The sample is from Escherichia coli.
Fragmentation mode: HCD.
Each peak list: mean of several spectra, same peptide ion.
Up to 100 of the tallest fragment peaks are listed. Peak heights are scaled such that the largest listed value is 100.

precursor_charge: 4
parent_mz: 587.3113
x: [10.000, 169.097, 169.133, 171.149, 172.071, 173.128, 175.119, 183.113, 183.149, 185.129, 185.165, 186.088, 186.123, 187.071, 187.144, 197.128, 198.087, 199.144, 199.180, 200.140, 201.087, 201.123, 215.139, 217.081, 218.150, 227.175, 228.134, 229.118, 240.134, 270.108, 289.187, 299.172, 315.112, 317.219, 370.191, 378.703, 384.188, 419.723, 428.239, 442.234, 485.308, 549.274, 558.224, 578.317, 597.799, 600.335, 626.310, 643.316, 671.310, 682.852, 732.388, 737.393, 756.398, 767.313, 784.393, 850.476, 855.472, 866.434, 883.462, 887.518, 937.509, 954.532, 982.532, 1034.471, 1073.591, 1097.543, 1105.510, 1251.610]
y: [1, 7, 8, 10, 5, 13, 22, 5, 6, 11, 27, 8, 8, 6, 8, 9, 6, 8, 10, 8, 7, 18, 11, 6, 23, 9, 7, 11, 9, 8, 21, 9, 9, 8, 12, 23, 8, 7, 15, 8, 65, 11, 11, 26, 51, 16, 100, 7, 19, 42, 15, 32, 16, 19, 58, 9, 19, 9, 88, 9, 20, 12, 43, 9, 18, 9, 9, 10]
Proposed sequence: GNDDRLLVVIGPC[+57.0215]SIHDPVAAK (99%)
Mods: carbamidomethylation on C13 | Elemental formula: C101H168N30O32S | Matched intensity: 70% | Bonds covered: 16 of 21 | Stretches of unproven order: G1-N2, D3-R5, P18-V19, A21-K22
Identified fragments: 218.150 is y2, 289.187 is y3, 485.308 is y5, 600.335 is y6, 737.393 is y7, 850.476 is y8, 937.509 is y9, 1097.543 is y10, 549.274 is y10++, 597.799 is y11++, 1251.610 is y12, 626.310 is y12++, 682.852 is y13++, 732.388 is y14++, 172.071 is b2, 558.224 is b5, 671.310 is b6, 784.393 is b7, 883.462 is b8, 442.234 is b8++, 982.532 is b9, 200.140 is y2-H2O, 201.123 is y2-NH3, 384.188 is b7-NH3++, 866.434 is b8-NH3, 643.316 is a6, 756.398 is a7, 855.472 is a8, 954.532 is a9, 169.133 is internal PV-CO, 171.149 is internal VV-CO, 197.128 is internal PV, 199.144 is internal VV, 199.180 is internal LL-CO, 227.175 is internal LL, 315.112 is internal GPC[+57.0215]